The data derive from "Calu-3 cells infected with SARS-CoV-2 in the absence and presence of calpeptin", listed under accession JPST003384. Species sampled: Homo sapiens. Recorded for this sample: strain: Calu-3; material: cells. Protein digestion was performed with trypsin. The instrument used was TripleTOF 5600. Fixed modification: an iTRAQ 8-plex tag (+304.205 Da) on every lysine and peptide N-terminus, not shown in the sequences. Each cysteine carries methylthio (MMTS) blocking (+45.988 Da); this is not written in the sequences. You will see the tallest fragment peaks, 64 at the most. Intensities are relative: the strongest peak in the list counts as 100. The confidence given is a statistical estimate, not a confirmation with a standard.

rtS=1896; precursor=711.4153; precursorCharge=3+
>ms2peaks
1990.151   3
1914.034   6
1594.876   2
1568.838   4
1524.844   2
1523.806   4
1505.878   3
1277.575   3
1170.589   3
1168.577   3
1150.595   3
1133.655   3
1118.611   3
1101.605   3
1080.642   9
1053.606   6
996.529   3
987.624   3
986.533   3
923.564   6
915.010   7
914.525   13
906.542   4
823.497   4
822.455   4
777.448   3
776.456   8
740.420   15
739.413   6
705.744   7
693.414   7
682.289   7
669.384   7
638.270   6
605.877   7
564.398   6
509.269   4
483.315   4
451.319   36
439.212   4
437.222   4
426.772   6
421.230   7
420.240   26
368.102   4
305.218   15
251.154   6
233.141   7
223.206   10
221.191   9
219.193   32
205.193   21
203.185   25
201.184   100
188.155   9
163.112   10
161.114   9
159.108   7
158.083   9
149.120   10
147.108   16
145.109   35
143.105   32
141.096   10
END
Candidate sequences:
1. DKLDETGNSLK - 0.99
Modified residues: only the fixed ones | Formula: C71[13C]21H158N23[15N]3O30 | Monoisotopic mass: 2131.2253 Da | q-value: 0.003 | Protein match: DNA topoisomerase 2-alpha (TOP2A, P11388) | Position in protein: 277-287 | Organism: Homo sapiens | Neutral mass: 2131.224 Da | Residues the ladder does not order: E5-S9
Peak annotations: {"451.319": "y1", "564.398": "y2", "420.240": "b1", "426.772": "b2(2+)", "483.315": "b3(2+)", "1080.642": "b4", "1568.838": "b9", "1150.595": "y8-NH3", "705.744": "parent-NH3(3+)"}